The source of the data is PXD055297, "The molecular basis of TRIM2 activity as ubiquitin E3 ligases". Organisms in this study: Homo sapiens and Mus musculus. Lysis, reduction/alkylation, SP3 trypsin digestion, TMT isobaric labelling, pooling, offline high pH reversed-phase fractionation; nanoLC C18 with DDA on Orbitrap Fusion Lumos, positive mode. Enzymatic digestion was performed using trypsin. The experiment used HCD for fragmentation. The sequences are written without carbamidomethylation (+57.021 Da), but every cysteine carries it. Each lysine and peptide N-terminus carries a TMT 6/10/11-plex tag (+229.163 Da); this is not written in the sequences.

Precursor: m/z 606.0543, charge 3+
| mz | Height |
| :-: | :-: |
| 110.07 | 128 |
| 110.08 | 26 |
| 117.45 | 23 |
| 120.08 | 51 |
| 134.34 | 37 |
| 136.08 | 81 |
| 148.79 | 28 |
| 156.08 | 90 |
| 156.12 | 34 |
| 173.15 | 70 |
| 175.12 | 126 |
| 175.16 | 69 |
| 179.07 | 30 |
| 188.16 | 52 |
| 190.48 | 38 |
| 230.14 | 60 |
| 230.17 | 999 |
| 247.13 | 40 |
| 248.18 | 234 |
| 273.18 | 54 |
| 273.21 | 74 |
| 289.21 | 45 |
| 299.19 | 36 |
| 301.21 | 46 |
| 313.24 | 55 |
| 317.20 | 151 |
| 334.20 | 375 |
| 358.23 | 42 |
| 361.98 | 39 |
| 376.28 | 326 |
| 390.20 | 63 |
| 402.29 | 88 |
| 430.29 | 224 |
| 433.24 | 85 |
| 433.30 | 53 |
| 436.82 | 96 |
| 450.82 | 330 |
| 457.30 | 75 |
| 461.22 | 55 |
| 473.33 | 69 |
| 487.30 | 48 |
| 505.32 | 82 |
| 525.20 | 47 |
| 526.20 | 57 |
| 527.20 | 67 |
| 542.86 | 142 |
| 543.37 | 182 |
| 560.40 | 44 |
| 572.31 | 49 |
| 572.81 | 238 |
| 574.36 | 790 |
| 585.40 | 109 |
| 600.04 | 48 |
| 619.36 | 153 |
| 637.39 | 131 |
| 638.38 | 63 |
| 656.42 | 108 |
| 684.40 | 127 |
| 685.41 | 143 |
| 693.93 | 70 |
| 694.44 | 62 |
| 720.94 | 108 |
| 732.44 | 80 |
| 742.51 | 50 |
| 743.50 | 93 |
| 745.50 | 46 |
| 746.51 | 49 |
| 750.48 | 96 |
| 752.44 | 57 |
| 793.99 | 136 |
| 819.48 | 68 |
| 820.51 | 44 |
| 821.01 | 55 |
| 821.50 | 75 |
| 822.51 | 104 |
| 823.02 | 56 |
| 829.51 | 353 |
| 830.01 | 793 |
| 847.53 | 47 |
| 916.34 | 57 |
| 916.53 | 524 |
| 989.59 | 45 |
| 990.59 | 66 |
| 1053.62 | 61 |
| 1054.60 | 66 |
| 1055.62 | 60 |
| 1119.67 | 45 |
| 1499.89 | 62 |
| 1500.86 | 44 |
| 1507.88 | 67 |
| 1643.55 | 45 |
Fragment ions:
376.28 y1
505.32 y2
619.36 y3
732.44 y4
916.53 y6
637.39 y7++
750.48 y9++
317.20 b1
430.29 b2
543.37 b3
450.82 b4++
542.86 b6++
656.42 b8++
720.94 b9++
289.21 a1
402.29 a2
230.17 tag ion
First choice: SLIKPSINEK
Match probability: 0.99
Not ruled out: none found
PTMs: only the fixed ones; Molecular formula: C74[13C]12H149N16[15N]3O22; Monoisotopic mass: 1815.1438 Da; Error: -1.5 ppm; Intensity explained: 35%; Bond coverage: 8 of 9; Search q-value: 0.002; Precursor neutral mass: 1815.141 Da; Termini: one end was not made by the enzyme; Order not shown by the fragments: P5-S6